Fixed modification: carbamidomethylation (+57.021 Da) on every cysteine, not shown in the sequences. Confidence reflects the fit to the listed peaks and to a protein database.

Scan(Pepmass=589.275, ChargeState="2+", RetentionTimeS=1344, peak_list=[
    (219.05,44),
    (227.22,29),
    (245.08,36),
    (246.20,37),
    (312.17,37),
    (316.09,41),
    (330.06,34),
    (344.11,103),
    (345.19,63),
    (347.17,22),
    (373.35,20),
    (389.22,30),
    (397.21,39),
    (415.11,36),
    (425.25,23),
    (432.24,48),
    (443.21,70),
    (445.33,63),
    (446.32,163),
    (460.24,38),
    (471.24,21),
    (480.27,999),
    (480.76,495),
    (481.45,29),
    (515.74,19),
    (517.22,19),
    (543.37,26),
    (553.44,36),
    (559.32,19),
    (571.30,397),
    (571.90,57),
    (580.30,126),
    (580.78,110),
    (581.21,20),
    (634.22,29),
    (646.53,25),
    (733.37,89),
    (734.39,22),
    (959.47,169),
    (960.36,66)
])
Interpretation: FAPESSNPSNK
Assignment confidence: confident, 99%
Lower-ranked matches: none in contention
Modifications: none; Intensity explained: 42%; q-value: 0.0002; Neutral mass: 1176.535 Da; Order not shown by the fragments: F1-A2, E4-S5, N7-K11
Fragment annotation:
219.05: b2+
316.09: b3+
480.27: y9++
559.32: y5+
580.30: precursor-H2O++
646.53: y6+
733.37: y7+ or b7+
959.47: y9+
960.36: y9+ isotope

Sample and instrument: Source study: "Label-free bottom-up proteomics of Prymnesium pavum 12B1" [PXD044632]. Sample from Prymnesium parvum. Sample details: strain: 12B1; material: lyophilized cell pellet; extract: tryptic peptides (urea/SDS lysate). Digestion protease: trypsin. Fragmentation was carried out by CID, with Orbitrap Fusion as the instrument. Fragment tolerance: 0.5 m/z.